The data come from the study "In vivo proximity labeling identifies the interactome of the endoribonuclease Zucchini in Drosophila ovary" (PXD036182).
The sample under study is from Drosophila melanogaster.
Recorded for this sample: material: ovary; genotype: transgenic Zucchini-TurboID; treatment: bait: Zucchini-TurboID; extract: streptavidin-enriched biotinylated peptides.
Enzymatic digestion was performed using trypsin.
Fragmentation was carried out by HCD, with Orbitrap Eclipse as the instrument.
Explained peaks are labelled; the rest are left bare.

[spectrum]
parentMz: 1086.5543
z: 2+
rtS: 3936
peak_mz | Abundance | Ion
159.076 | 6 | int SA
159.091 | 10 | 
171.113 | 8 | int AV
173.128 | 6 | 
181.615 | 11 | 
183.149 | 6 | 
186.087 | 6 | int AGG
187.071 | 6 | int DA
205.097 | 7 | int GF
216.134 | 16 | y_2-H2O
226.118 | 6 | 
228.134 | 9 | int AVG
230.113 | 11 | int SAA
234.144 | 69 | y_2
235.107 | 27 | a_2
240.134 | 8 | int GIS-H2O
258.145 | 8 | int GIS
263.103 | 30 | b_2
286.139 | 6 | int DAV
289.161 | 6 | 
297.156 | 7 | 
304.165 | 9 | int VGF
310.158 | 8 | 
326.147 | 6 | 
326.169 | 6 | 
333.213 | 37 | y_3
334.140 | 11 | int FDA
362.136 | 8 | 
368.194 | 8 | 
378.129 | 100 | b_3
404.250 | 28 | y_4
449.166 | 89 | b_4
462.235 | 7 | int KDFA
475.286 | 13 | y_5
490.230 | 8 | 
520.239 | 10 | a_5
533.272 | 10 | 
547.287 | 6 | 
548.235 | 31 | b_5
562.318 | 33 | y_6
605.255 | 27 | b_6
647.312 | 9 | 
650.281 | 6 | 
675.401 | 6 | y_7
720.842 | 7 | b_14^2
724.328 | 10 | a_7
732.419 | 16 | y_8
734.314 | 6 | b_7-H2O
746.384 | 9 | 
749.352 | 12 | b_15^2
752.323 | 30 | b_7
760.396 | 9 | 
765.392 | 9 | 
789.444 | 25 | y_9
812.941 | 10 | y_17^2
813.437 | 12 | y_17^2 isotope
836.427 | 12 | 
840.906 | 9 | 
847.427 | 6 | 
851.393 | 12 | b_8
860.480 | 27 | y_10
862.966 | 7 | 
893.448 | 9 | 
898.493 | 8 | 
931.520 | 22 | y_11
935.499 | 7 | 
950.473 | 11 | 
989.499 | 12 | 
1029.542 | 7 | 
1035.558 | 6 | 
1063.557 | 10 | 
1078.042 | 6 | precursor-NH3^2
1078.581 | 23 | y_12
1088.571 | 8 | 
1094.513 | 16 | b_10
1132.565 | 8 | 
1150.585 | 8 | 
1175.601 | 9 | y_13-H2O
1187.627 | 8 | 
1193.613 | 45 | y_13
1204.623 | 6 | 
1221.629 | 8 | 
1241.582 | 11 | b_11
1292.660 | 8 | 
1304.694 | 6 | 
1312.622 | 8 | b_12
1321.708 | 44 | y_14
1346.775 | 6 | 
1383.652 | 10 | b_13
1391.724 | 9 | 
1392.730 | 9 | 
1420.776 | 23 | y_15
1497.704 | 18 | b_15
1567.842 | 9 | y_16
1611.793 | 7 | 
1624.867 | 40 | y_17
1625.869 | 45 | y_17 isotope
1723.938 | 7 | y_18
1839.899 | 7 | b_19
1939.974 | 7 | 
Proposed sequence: DFDAVGFVKDFAAGGISAAVSK
P(correct): 0.99
Molecular formula: C99H150N24O31; Source protein: ADP,ATP carrier protein (sesB, Q26365); Residues: 17-38; Organism: Drosophila melanogaster; Precursor neutral mass: 2171.094 Da; Order not fixed by the main ion series: D1-F2, S21-K22